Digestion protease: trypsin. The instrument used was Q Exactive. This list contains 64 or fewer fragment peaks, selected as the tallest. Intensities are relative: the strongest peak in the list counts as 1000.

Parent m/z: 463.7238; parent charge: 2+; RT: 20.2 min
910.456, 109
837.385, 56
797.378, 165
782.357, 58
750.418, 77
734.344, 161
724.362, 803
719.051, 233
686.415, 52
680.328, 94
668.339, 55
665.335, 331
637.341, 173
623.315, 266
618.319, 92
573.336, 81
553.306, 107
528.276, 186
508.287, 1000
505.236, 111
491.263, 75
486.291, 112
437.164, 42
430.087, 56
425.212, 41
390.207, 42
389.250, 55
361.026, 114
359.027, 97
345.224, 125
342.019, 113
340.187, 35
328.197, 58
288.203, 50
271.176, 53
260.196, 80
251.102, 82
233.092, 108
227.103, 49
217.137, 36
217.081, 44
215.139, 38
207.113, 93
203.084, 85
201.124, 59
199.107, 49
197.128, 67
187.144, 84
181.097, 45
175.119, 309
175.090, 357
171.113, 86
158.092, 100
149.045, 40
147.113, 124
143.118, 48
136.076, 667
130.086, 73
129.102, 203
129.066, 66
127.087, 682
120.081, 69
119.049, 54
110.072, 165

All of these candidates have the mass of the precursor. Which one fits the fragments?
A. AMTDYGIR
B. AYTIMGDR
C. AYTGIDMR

Answer: A
Ion types: b and y; matched: 7 for A, 1 for B and 1 for C.

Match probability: 0.99
Annotated peaks:
508.287  y4+
724.362  y6+
136.076  immonium Y
175.090  a2+
175.119  y1+
623.315  y5+
345.224  y3+
158.092  y1-NH3+
171.113  internal GI
203.084  b2+
491.263  y4-NH3+
328.197  y3-NH3+
837.385  y7-H2O+
271.176  y2-NH3+
288.203  y2+
143.118  internal GI-CO
217.081  internal TD
437.164  internal TDYG